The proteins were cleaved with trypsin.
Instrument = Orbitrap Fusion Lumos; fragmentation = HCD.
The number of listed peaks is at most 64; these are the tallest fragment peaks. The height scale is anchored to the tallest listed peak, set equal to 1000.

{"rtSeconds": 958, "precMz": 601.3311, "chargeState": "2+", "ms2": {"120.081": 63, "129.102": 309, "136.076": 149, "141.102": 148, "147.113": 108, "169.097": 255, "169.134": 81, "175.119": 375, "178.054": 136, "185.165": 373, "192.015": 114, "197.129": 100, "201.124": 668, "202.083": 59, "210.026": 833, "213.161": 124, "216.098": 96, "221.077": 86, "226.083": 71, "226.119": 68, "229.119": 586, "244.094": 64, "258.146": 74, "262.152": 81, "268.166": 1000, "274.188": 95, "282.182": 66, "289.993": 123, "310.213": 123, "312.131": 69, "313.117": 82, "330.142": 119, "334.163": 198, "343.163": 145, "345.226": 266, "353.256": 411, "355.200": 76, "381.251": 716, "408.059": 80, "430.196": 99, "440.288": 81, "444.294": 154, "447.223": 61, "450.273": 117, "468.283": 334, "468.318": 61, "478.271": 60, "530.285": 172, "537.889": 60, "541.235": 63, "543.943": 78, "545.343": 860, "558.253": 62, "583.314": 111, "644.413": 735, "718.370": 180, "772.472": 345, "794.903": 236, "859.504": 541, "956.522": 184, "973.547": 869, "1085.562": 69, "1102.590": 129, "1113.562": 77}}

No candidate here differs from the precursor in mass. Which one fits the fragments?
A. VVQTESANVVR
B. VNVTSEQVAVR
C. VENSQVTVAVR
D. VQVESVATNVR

C.

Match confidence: 99%
Interpreted peaks: 973.547 y9, 545.343 y5, 644.413 y6, 201.124 a2, 229.119 b2, 859.504 y8, 175.119 y1, 772.472 y7, 345.226 y3, 956.522 y9-17, 444.294 y4, 343.163 b3, 1102.590 y10, 330.142 int(NSQ), 430.196 b4, 216.098 int(SQ), 274.188 y2, 226.083 int(EN-18), 1085.562 y10-17, 312.131 int(NSQ-18), 244.094 int(EN), 558.253 b5, 478.271 y9-18^2, 202.083 int(NS)